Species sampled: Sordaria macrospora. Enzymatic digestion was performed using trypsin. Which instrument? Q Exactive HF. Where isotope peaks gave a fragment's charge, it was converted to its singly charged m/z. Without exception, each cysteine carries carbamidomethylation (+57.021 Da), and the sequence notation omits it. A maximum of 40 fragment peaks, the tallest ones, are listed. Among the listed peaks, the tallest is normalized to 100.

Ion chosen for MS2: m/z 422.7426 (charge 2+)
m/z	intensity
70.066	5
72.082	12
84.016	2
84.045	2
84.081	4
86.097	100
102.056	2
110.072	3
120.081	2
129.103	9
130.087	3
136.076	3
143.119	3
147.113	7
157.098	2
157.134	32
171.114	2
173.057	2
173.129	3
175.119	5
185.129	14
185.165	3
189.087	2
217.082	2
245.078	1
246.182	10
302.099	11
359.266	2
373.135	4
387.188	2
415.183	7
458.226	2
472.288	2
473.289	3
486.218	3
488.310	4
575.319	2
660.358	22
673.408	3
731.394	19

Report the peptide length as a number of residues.
It has 8 residues.

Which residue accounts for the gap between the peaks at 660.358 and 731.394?
Measured gap 71.036 versus residue mass 71.037: a match to alanine (A).

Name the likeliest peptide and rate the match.
LAGDEIVK
Confidence in the match: 99%
Alternative assignments: nothing close

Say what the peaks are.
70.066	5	unknown
72.082	12	imm(V)
84.016	2	unknown
84.045	2	imm(E-H2O)
84.081	4	imm(K-NH3)
86.097	100	imm(L/I)
102.056	2	imm(E)
110.072	3	unknown
120.081	2	unknown
129.103	9	y1-H2O
130.087	3	y1-NH3
136.076	3	unknown
143.119	3	unknown
147.113	7	y1
157.098	2	unknown
157.134	32	a2
171.114	2	unknown
173.057	2	int(GD)
173.129	3	unknown
175.119	5	unknown
185.129	14	b2
185.165	3	unknown
189.087	2	unknown
217.082	2	int(DE-CO)
245.078	1	int(DE)
246.182	10	y2
302.099	11	int(GDE)
359.266	2	y3
373.135	4	int(AGDE)
387.188	2	unknown
415.183	7	int(GDEI)
458.226	2	a5
472.288	2	unknown
473.289	3	unknown
486.218	3	b5
488.310	4	y4
575.319	2	unknown
660.358	22	y6
673.408	3	unknown
731.394	19	y7

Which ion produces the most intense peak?
m/z 86.097 is identified as imm(L/I), representing the immonium ion of leucine or isoleucine.